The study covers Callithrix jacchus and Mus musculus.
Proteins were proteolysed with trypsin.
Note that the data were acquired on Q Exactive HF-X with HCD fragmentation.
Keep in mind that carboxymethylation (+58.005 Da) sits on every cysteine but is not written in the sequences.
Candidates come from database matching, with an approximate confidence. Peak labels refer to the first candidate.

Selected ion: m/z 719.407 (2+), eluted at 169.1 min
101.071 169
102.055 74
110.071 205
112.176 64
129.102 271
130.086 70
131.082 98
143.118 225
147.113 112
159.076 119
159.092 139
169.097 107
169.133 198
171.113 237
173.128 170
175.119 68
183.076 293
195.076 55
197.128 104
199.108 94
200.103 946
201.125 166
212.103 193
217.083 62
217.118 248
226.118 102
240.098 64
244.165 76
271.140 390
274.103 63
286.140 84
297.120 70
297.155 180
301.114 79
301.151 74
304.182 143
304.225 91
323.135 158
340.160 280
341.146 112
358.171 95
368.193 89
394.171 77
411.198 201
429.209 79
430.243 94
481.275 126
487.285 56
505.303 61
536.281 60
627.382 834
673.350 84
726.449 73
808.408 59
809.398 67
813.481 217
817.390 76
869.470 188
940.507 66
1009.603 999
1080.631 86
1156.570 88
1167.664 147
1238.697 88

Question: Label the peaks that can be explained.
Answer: y1 = 147.113, y6 = 627.382, y7 = 726.449, y8 = 813.481, y10 = 1009.603, y10++ = 505.303, y11 = 1080.631, y12 = 1167.664, y13 = 1238.697, b2 = 200.103, b3 = 271.140, b4 = 358.171, b5 = 429.209, y1-H2O = 129.102, y1-NH3 = 130.086, b2-NH3 = 183.076, b4-H2O = 340.160, b4-NH3 = 341.146, b5-H2O = 411.198, internal AS-CO = 131.082, internal AS = 159.076, internal AP = 169.097, internal PV-CO = 169.133, internal PV = 197.128, internal PAQ = 297.155, internal PAQA = 368.193, internal PAQAL = 481.275, imm Q = 101.071

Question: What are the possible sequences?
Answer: AQASAPVSVPAQALK [very high]